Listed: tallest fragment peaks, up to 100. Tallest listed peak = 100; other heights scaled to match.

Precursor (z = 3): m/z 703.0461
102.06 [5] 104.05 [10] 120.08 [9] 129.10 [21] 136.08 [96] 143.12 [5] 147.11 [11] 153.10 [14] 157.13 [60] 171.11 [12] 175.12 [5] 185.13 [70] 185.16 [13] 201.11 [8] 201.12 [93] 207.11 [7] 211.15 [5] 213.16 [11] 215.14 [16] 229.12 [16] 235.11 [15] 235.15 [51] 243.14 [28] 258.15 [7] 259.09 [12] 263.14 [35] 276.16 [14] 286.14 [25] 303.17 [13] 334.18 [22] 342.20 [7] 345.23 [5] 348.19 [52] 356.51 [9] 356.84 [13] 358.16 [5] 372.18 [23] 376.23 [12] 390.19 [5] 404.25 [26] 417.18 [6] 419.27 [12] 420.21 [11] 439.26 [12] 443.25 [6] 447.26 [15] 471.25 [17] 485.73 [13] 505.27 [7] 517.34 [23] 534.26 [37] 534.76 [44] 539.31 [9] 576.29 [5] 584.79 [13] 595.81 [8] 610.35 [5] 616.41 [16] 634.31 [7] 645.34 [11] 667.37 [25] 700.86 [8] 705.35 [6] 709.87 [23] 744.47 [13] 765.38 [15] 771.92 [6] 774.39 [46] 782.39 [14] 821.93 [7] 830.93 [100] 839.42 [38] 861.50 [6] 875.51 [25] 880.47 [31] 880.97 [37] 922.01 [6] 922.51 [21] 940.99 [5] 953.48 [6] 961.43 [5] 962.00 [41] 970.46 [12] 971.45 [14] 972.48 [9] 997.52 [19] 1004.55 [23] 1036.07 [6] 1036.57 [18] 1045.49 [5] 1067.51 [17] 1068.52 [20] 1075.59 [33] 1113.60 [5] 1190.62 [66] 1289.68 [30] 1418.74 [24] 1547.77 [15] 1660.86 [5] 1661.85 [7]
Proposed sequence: IAYVLEEVDAEMQVLKEK
Confidence: almost certain, 99%
Next best: -
PTMs: none
Theoretical neutral mass: 2106.0919 Da
Precursor mass error: +11.7 ppm
Cleavages seen: 17 of 17
Observed mass: 2106.116 Da
Order not shown by the fragments: none
Fragment annotation:
m/z 102.06: immonium E
m/z 104.05: immonium M
m/z 129.10: y1-H2O
m/z 136.08: immonium Y
m/z 147.11: y1
m/z 157.13: a2
m/z 185.13: b2
m/z 207.11: AY-CO internal
m/z 213.16: VL internal
m/z 215.14: LE-CO internal
m/z 235.11: AY internal
m/z 235.15: YV-CO internal
m/z 243.14: LE internal
m/z 258.15: y2-H2O
m/z 259.09: EE internal
m/z 263.14: YV internal
m/z 276.16: y2
m/z 286.14: VDA internal
m/z 334.18: AYV internal
m/z 342.20: VLE internal
m/z 348.19: b3
m/z 358.16: EEV internal
m/z 372.18: LEE internal
m/z 376.23: YVL internal
m/z 404.25: y3
m/z 419.27: a4
m/z 447.26: b4
m/z 471.25: VLEE internal
m/z 505.27: YVLE internal
m/z 517.34: y4
m/z 595.81: y10++
m/z 616.41: y5
m/z 645.34: y11++
m/z 700.86: y12-H2O++
m/z 709.87: y12++
m/z 744.47: y6
m/z 765.38: y13-H2O++
m/z 774.39: y13++
m/z 821.93: y14-H2O++
m/z 830.93: y14++
m/z 875.51: y7
m/z 880.47: y15++
m/z 880.97: y15++ M+1
m/z 953.48: y16-NH3++
m/z 962.00: y16++
m/z 972.48: b17-NH3++
m/z 997.52: y17++
m/z 1004.55: y8
m/z 1075.59: y9
m/z 1190.62: y10
m/z 1289.68: y11
m/z 1418.74: y12
m/z 1547.77: y13
m/z 1660.86: y14

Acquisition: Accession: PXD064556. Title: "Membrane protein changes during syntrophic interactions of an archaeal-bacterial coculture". The study's record names Nitratidesulfovibrio vulgaris str. Hildenborough and Methanococcus maripaludis S2. The sample: material: whole cells; medium: CCMA medium, anaerobic, 37 °C; time: stationary phase. Proteins were subjected to digestion with trypsin. How were the spectra acquired? On Orbitrap Exploris 480, using HCD.